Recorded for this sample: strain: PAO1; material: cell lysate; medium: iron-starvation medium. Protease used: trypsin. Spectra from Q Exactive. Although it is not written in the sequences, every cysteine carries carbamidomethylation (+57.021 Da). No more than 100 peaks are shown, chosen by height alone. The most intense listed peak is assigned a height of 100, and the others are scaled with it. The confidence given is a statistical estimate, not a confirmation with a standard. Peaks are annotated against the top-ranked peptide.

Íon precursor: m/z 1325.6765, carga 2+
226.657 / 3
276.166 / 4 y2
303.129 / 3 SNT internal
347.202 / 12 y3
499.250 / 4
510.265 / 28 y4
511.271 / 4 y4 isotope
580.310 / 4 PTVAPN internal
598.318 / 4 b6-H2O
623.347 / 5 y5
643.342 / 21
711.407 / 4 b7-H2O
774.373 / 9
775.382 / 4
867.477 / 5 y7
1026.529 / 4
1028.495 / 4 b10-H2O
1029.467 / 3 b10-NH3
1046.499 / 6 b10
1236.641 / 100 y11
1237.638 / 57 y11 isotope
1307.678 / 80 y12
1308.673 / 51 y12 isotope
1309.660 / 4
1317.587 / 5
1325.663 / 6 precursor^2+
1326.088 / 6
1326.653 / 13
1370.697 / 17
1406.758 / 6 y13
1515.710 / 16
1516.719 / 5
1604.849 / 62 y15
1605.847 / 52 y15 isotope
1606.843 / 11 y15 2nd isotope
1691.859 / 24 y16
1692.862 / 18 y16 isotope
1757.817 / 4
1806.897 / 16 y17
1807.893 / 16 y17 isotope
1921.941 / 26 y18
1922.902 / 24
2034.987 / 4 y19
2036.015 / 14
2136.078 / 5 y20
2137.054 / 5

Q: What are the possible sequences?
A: VLSNTTLDDSPTVAPNGTMLIYATR
Reliability: 99%
Lower-ranked matches: none found

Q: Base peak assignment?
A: For m/z 1236.641, the assignment is y11: the last 11 residues (PNGTMLIYATR), charge 1+.

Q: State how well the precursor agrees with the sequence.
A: m/z (calc) = 1325.6733; error = +2.4 ppm.

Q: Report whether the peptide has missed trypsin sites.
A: No missed sites.

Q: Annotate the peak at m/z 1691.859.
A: m/z: 1691.859 | Ion: y16 | Description: the last 16 residues (SPTVAPNGTMLIYATR), charge 1+